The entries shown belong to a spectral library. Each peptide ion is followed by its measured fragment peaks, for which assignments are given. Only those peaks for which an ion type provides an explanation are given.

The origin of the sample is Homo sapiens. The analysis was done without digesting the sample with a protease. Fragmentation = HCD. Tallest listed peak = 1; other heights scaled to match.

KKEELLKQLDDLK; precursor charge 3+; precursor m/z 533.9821
101.071/0.06 imm. Q
129.102/1.00 b2++
130.087/0.18 y1-NH3
147.112/0.33 y1
259.094/0.14 int. EE
260.198/0.30 y2
344.146/0.10 int. LDD
435.284/0.11 b7++
603.347/0.13 y5
628.372/0.11 b5
731.405/0.15 y6
736.436/0.07 y12++
741.459/0.18 b6
859.494/0.08 y7
Est. probability: 0.99

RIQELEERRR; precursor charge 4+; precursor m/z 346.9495
101.071/0.26 imm. Q
102.055/0.49 imm. E
112.087/0.38 imm. R-NH3
157.108/0.60 y1-H2O
175.119/0.64 y1
206.126/0.22 y4+++
235.648/0.19 y3-NH3++
242.198/0.75 a2
244.164/0.17 y3++
270.193/1.00 b2
286.834/0.18 y6+++
300.172/0.26 y4-NH3++
308.685/0.26 y4++
352.196/0.16 b8+++
364.696/0.57 y5-NH3++
373.206/0.50 y5++
381.221/0.12 b3-NH3
398.250/0.42 b3
421.236/0.78 y6-NH3++
429.748/0.62 y6++
485.267/0.27 y7-H2O++
485.760/0.24 y7-NH3++
494.268/0.28 y7++
549.789/0.32 y8-NH3++
Est. probability: 0.99

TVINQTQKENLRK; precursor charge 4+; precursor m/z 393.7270
101.071/0.21 imm. Q
129.102/0.23 y1-H2O
147.113/0.04 y1
173.129/1.00 a2
201.123/0.15 b2
228.137/0.05 int. IN
243.110/0.14 int. NQ
303.216/0.09 y2
449.764/0.11 y7-NH3++
530.342/0.15 y4
621.341/0.11 y10-NH3++
629.854/0.10 y10++
659.385/0.30 y5
787.482/0.18 y6
915.553/0.11 y7
916.549/0.11 y7 13C
1016.592/0.13 y8
Est. probability: 0.99

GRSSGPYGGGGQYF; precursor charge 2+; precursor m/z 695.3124
101.071/0.11 imm. Q
115.050/0.10 int. GG
120.081/0.21 imm. F
136.076/1.00 imm. Y
166.086/0.16 y1
186.088/0.14 int. GQ
214.130/0.04 b2
243.109/0.05 int. GGQ
329.151/0.23 y2
381.682/0.07 b8++
410.189/0.10 b9++
445.216/0.12 b5
677.341/0.15 a7
705.329/0.27 b7
734.359/0.07 a8
762.349/0.15 b8
791.385/0.05 a9
819.384/0.10 b9
848.409/0.09 a10
876.399/0.14 b10
905.426/0.10 a11
933.429/0.22 b11
1033.478/0.60 a12
1061.482/0.38 b12
Est. probability: 0.99